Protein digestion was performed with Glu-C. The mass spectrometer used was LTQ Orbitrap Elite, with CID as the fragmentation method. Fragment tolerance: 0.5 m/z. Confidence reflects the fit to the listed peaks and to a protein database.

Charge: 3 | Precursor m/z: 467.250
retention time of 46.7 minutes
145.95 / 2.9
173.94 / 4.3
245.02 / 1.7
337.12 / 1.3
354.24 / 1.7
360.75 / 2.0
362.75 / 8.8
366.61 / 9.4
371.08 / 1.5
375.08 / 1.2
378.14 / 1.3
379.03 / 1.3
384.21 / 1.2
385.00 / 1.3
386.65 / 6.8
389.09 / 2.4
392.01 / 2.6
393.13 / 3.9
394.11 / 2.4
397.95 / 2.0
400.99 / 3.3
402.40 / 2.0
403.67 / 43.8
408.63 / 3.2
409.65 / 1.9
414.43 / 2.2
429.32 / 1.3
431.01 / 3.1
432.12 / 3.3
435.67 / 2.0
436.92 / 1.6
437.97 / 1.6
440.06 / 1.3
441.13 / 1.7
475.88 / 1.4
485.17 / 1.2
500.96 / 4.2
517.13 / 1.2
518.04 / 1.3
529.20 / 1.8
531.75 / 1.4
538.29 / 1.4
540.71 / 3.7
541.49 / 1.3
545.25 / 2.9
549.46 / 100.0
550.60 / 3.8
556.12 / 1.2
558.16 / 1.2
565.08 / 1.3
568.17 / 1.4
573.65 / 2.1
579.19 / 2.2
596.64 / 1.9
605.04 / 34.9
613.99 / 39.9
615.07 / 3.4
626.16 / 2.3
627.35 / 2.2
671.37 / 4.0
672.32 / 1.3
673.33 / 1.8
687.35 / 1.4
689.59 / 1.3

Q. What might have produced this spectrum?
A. (ac)-MEPAQKKLRQE
Certainty: 0.99

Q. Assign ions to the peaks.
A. y3 +RQE = 432.12; y4 +L = 545.25; y8++ = 500.96; y9++ +P = 549.46; y9+++ = 366.61; y10++ +E = 613.99; b1 +(ac)-M = 173.94; y10-H2O++ = 605.04; a1 = 145.95

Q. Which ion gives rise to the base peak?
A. For m/z 549.46, the assignment is y9++: the last 9 residues (PAQKKLRQE), charge 2+.

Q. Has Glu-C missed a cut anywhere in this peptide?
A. There are none.

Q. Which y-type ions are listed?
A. y3, y4, y8, y9 and y10.

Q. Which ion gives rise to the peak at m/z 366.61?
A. m/z 366.61 is labelled y9+++, which refers to the last 9 residues (PAQKKLRQE), charge 3+.